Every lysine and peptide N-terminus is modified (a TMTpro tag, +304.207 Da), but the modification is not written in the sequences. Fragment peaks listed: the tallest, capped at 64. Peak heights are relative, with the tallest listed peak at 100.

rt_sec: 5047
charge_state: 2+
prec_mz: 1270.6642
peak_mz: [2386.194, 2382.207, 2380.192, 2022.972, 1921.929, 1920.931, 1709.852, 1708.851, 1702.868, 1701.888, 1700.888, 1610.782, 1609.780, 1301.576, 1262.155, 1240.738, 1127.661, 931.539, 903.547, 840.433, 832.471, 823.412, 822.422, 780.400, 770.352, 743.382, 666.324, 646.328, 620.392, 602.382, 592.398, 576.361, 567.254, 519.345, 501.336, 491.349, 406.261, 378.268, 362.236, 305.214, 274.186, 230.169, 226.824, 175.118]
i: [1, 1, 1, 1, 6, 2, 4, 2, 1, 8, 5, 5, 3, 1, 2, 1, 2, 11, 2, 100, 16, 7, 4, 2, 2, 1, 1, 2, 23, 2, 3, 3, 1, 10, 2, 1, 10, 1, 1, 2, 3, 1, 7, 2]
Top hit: TLTPDVPVLSEEDPPGWEVR
Est. probability: 99%
Intensity explained: 89%
Bonds covered: 12 of 19
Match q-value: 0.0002
What each peak is:
175.118 y1
274.186 y2
305.214 tag ion
378.268 a1
406.261 b1
491.349 a2
501.336 b2-H2O
519.345 b2
567.254 int(PPGWE)
592.398 a3
602.382 b3-H2O
620.392 b3
646.328 y5
666.324 int(PPGWEV)
743.382 y6
822.422 y7-H2O
823.412 y7-NH3
832.471 b5
840.433 y7
903.547 a6
931.539 b6
1127.661 b8
1240.738 b9
1262.155 p-NH3 2+
1609.780 y14
1610.782 y14 isotope
1700.888 b13
1701.888 b13 isotope
1708.851 y15
1709.852 y15 isotope
1920.931 y17

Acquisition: Enzyme: trypsin. The data come from Orbitrap Fusion Lumos.